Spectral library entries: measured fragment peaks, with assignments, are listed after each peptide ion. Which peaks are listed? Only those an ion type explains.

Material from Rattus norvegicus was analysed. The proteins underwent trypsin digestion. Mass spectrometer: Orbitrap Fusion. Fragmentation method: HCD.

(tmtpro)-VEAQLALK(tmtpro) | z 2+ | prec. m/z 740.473
m/z 451.320 (I 1000) "y(1)";
m/z 732.421 (I 828) "b(4)";
m/z 404.283 (I 773) "b(1)";
m/z 916.542 (I 688) "b(6)";
m/z 533.325 (I 642) "b(2)";
m/z 305.214 (I 593) "intact tag";
m/z 845.505 (I 591) "b(5)";
m/z 635.441 (I 588) "y(3)";
m/z 564.404 (I 521) "y(2)";
m/z 604.362 (I 458) "b(3)";
m/z 376.288 (I 399) "a(1)";
m/z 748.525 (I 302) "y(4)";
m/z 1029.625 (I 251) "b(7)";
m/z 1076.662 (I 197) "y(7)";
m/z 704.426 (I 167) "a(4)";
m/z 947.621 (I 145) "y(6)";
m/z 876.583 (I 109) "y(5)";
m/z 817.509 (I 106) "a(5)";
m/z 859.556 (I 98) "y(5)-NH3";
m/z 329.145 (I 86) "internal-EAQ";
m/z 505.330 (I 75) "a(2)";
m/z 576.367 (I 66) "a(3)";
m/z 313.187 (I 52) "internal-AQL";
m/z 200.103 (I 42) "internal-AQ";
m/z 311.135 (I 42) "internal-EAQ-H2O";
m/z 731.959 (I 39) "precursor-NH3(2+)";
m/z 442.229 (I 37) "internal-EAQL";
m/z 731.467 (I 33) "precursor-H2O(2+)"
Posterior probability: 0.99

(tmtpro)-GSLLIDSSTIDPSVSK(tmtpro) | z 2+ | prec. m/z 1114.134
m/z 821.504 (I 1000) "y(5)";
m/z 675.435 (I 469) "b(4)";
m/z 538.352 (I 413) "y(2)";
m/z 562.352 (I 406) "b(3)";
m/z 451.320 (I 327) "y(1)";
m/z 903.547 (I 316) "b(6)";
m/z 1406.769 (I 233) "b(11)";
m/z 449.268 (I 232) "b(2)";
m/z 788.520 (I 213) "b(5)";
m/z 305.214 (I 171) "intact tag";
m/z 936.532 (I 150) "y(6)";
m/z 534.357 (I 125) "a(3)";
m/z 362.236 (I 117) "b(1)";
m/z 637.420 (I 111) "y(3)";
m/z 647.441 (I 92) "a(4)";
m/z 1160.647 (I 78) "b(9)-H2O";
m/z 990.578 (I 75) "b(7)";
m/z 803.493 (I 60) "y(5)-H2O";
m/z 1178.658 (I 59) "b(9)";
m/z 1324.727 (I 56) "y(10)";
m/z 1273.731 (I 50) "b(10)-H2O";
m/z 1150.664 (I 48) "y(8)";
m/z 724.452 (I 46) "y(4)";
m/z 1049.615 (I 45) "y(7)";
m/z 1077.611 (I 45) "b(8)";
m/z 421.273 (I 38) "a(2)";
m/z 544.341 (I 36) "b(3)-H2O";
m/z 1059.600 (I 36) "b(8)-H2O";
m/z 1439.754 (I 31) "y(11)";
m/z 760.525 (I 31) "a(5)";
m/z 1291.742 (I 27) "b(10)";
m/z 371.192 (I 22) "internal-PSVS";
m/z 334.241 (I 19) "a(1)";
m/z 1552.833 (I 18) "y(12)"
Posterior probability: 0.99

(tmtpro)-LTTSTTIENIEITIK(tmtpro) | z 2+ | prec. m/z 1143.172
m/z 451.319 (I 1000) "y(1)";
m/z 418.298 (I 611) "b(1)";
m/z 665.451 (I 577) "y(3)";
m/z 305.214 (I 469) "intact tag";
m/z 564.403 (I 340) "y(2)";
m/z 909.520 (I 297) "b(6)";
m/z 390.303 (I 295) "a(1)";
m/z 519.346 (I 277) "b(2)";
m/z 891.510 (I 275) "b(6)-H2O";
m/z 1151.646 (I 231) "b(8)";
m/z 1265.690 (I 215) "b(9)";
m/z 778.535 (I 209) "y(4)";
m/z 707.425 (I 209) "b(4)";
m/z 620.393 (I 190) "b(3)";
m/z 1022.604 (I 184) "b(7)";
m/z 808.473 (I 181) "b(5)";
m/z 907.577 (I 164) "y(5)";
m/z 1004.594 (I 154) "b(7)-H2O";
m/z 689.415 (I 125) "b(4)-H2O";
m/z 1378.773 (I 125) "b(10)";
m/z 1507.816 (I 119) "b(11)";
m/z 790.461 (I 105) "b(5)-H2O";
m/z 1263.745 (I 90) "y(8)";
m/z 357.177 (I 81) "internal-IEN";
m/z 244.092 (I 71) "internal-EN";
m/z 1134.703 (I 70) "y(7)";
m/z 602.383 (I 70) "b(3)-H2O";
m/z 780.478 (I 63) "a(5)";
m/z 243.134 (I 59) "internal-IE";
m/z 1020.661 (I 55) "y(6)";
m/z 679.430 (I 46) "a(4)";
m/z 889.567 (I 41) "y(5)-H2O";
m/z 215.139 (I 41) "internal-TI";
m/z 1237.693 (I 40) "a(9)";
m/z 1620.903 (I 39) "b(12)";
m/z 491.351 (I 38) "a(2)";
m/z 881.526 (I 38) "a(6)";
m/z 1134.168 (I 35) "precursor-H2O(2+)";
m/z 994.608 (I 34) "a(7)"
Posterior probability: 0.99

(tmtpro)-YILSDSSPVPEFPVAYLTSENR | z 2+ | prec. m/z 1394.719
m/z 468.277 (I 1000) "b(1)";
m/z 581.361 (I 574) "b(2)";
m/z 440.282 (I 376) "a(1)";
m/z 694.445 (I 304) "b(3)";
m/z 305.214 (I 264) "intact tag";
m/z 896.503 (I 222) "b(5)";
m/z 175.119 (I 153) "y(1)";
m/z 1150.591 (I 141) "y(10) isotope";
m/z 289.162 (I 138) "y(2)";
m/z 1070.566 (I 135) "b(7)";
m/z 1149.587 (I 129) "y(10)";
m/z 984.537 (I 101) "b(6) isotope";
m/z 553.366 (I 93) "a(2)";
m/z 505.236 (I 92) "y(4)";
m/z 374.171 (I 88) "internal-PEF";
m/z 983.533 (I 86) "b(6)";
m/z 1522.749 (I 85) "y(13)";
m/z 781.477 (I 84) "b(4)";
m/z 227.102 (I 74) "internal-PE";
m/z 606.283 (I 72) "y(5)";
m/z 197.128 (I 70) "internal-PV";
m/z 272.135 (I 69) "y(2)-NH3";
m/z 268.165 (I 68) "internal-PVA";
m/z 120.081 (I 59) "imm F";
m/z 719.367 (I 54) "y(6)";
m/z 1266.687 (I 51) "b(9)";
m/z 666.451 (I 48) "a(3)";
m/z 882.429 (I 48) "y(7)";
m/z 953.465 (I 45) "y(8)";
m/z 169.133 (I 44) "internal-PV-CO";
m/z 136.076 (I 42) "imm Y";
m/z 1042.567 (I 41) "a(7)";
m/z 956.544 (I 41) "a(6) isotope";
m/z 955.541 (I 39) "a(6)"
Posterior probability: 0.99

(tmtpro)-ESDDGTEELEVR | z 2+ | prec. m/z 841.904
m/z 932.468 (I 1000) "y(8)";
m/z 274.187 (I 947) "y(2)";
m/z 175.119 (I 586) "y(1)";
m/z 434.257 (I 389) "b(1)";
m/z 1047.495 (I 381) "y(9)";
m/z 516.314 (I 308) "y(4)";
m/z 751.343 (I 239) "b(4)";
m/z 645.356 (I 218) "y(5)";
m/z 1167.497 (I 181) "b(8)";
m/z 1249.554 (I 181) "y(11)";
m/z 636.316 (I 176) "b(3)";
m/z 257.161 (I 141) "y(2)-NH3";
m/z 305.214 (I 130) "intact tag";
m/z 406.262 (I 117) "a(1)";
m/z 1038.454 (I 111) "b(7)";
m/z 158.092 (I 108) "y(1)-NH3";
m/z 909.412 (I 95) "b(6)";
m/z 1409.624 (I 90) "b(10)";
m/z 832.900 (I 82) "precursor-H2O(2+)";
m/z 808.364 (I 66) "b(5)";
m/z 259.092 (I 65) "internal-EE";
m/z 243.134 (I 62) "internal-EL";
m/z 891.401 (I 58) "b(6)-H2O";
m/z 403.230 (I 51) "y(3)";
m/z 1280.582 (I 48) "b(9)";
m/z 521.289 (I 47) "b(2)";
m/z 215.139 (I 36) "internal-EL-CO";
m/z 1162.521 (I 35) "y(10)";
m/z 875.448 (I 31) "y(7)";
m/z 499.287 (I 30) "y(4)-NH3";
m/z 386.203 (I 29) "y(3)-NH3";
m/z 372.176 (I 29) "internal-EEL";
m/z 774.400 (I 28) "y(6)"
Posterior probability: 0.99

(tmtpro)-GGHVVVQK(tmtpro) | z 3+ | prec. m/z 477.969
m/z 278.662 (I 1000) "b(3)(2+)";
m/z 556.316 (I 636) "b(3)";
m/z 419.257 (I 501) "b(2)";
m/z 328.196 (I 271) "b(4)(2+)";
m/z 451.320 (I 228) "y(1)";
m/z 528.321 (I 172) "a(3)";
m/z 579.378 (I 147) "y(2)";
m/z 678.446 (I 128) "y(3)";
m/z 562.352 (I 93) "y(2)-NH3";
m/z 171.149 (I 62) "internal-VV-CO";
m/z 655.384 (I 55) "b(4)";
m/z 305.214 (I 52) "intact tag";
m/z 377.730 (I 52) "b(5)(2+)";
m/z 362.236 (I 45) "b(1)";
m/z 777.515 (I 43) "y(4)";
m/z 561.368 (I 32) "y(2)-H2O";
m/z 627.389 (I 31) "a(4)";
m/z 391.262 (I 31) "a(2)";
m/z 199.144 (I 28) "internal-VV";
m/z 281.679 (I 25) "y(2)-NH3(2+)";
m/z 418.254 (I 22) "b(6)-H2O(2+)";
m/z 754.453 (I 16) "b(5)";
m/z 226.164 (I 12) "y(1)(2+)";
m/z 228.134 (I 12) "internal-VQ"
Posterior probability: 0.99